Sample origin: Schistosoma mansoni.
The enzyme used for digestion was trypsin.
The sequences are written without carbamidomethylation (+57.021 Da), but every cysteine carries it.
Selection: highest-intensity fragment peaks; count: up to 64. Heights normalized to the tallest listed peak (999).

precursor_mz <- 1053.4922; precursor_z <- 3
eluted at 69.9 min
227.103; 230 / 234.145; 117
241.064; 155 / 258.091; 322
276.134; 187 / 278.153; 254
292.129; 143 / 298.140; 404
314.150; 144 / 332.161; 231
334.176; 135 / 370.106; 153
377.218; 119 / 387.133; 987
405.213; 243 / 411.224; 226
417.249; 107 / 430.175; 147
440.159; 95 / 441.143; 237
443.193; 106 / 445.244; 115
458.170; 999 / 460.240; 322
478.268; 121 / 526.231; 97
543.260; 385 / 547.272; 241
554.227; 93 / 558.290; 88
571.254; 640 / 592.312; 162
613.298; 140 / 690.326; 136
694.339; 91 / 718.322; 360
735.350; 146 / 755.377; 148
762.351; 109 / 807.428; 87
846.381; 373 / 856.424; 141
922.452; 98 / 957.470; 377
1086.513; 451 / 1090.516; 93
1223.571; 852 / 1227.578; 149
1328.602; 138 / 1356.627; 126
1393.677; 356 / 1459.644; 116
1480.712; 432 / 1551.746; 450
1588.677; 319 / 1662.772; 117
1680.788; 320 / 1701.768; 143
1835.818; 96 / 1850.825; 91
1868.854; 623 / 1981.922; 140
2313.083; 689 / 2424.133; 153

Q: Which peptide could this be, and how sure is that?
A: CPEALFQPSFLGMEASGIHETTYNSIMK
Confidence: 99%

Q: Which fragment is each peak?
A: y2+ +MK 278.153 | y4+ +SI 478.268 | y5+ +N 592.312 | y6+ +Y 755.377 | y7+ +T 856.424 | y8+ +T 957.470 | y9+ +E 1086.513 | y10+ +H 1223.571 | y12+ +GI 1393.677 | y13+ +S 1480.712 | y14+ +A 1551.746 | y15+ +E 1680.788 | y17+ +GM 1868.854 | y18+ +L 1981.922 | y21+ +PSF 2313.083 | b2+ +CP 258.091 | b3+ +E 387.133 | b4+ +A 458.170 | b5+ +L 571.254 | b6+ +F 718.322 | b7+ +Q 846.381 | y15-H2O+ 1662.772 | y17-H2O+ 1850.825 | y22-NH3+ 2424.133 | b4-H2O+ 440.159 | a4+ 430.175 | a5+ 543.260 | a6+ 690.326 | int PE 227.103 | int FQ 276.134 | int PEA 298.140 | int PSF-H2O 314.150 | int PSF 332.161 | int SFLG 405.213 | int PEAL 411.224 | int PSFL 445.244 | int PEALF 558.290

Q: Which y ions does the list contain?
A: y2, y4, y5, y6, y7, y8, y9, y10, y12, y13, y14, y15, y17, y18 and y21.

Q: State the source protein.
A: Actin-1 (P53470), residues 258 to 285; the same sequence is also encoded elsewhere (other genes: 1).

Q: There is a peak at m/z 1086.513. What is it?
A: The signal at m/z 1086.513 is annotated y9+: the last 9 residues (ETTYNSIMK), charge 1+.